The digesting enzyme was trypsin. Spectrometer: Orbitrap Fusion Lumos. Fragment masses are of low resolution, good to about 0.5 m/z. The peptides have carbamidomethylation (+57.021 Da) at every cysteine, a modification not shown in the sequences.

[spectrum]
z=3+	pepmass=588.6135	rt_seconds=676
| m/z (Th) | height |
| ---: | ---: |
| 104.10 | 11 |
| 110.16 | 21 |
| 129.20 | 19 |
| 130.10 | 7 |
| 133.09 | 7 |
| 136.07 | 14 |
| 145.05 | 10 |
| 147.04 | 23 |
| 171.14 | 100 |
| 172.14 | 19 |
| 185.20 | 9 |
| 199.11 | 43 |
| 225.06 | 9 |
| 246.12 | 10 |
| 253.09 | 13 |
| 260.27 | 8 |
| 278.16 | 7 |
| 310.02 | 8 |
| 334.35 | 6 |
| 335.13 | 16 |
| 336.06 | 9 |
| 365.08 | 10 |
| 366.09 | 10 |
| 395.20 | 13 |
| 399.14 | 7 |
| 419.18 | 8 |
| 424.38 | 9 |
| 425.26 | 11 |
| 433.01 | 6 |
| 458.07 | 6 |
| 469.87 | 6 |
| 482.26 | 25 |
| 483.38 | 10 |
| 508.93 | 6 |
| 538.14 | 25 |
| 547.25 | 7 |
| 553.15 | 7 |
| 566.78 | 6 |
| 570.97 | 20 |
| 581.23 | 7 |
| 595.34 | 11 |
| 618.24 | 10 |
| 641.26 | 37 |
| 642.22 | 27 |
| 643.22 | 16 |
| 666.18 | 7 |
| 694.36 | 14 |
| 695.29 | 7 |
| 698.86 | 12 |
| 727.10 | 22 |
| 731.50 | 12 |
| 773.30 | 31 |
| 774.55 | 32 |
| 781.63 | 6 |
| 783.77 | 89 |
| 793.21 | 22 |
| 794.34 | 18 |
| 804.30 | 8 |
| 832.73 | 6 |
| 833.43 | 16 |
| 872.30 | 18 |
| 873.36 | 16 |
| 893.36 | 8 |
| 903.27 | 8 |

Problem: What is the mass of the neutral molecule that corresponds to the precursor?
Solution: 1762.819 Da, the result of (m/z minus 1.00728) times 3.

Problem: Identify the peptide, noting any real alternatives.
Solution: VVIGDHDGVVMCFGMK
Confidence in the match: confident

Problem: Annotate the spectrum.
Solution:
| m/z | ion |
|---|---|
| 147.04 | y1 |
| 278.16 | y2 |
| 335.13 | y3 |
| 482.26 | y4 |
| 773.30 | y6 |
| 872.30 | y7 |
| 641.26 | y11^2 |
| 727.10 | y13^2 |
| 783.77 | y14^2 |
| 832.73 | y15^2 |
| 199.11 | b2 |
| 793.21 | b8 |
| 774.55 | y14-H2O^2 |
| 171.14 | a2 |
| 104.10 | imm(M) |
| 110.16 | imm(H) |
| 483.38 | y4 iso1 |

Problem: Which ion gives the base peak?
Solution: mz=171.14; ion=a2; description=the first 2 residues (VV), charge 1+, minus CO

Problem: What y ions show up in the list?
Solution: y1, y2, y3, y4, y6, y7, y11, y13, y14 and y15.

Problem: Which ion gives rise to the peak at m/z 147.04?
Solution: m/z 147.04 is due to y1, that is, the last residue (K), charge 1+.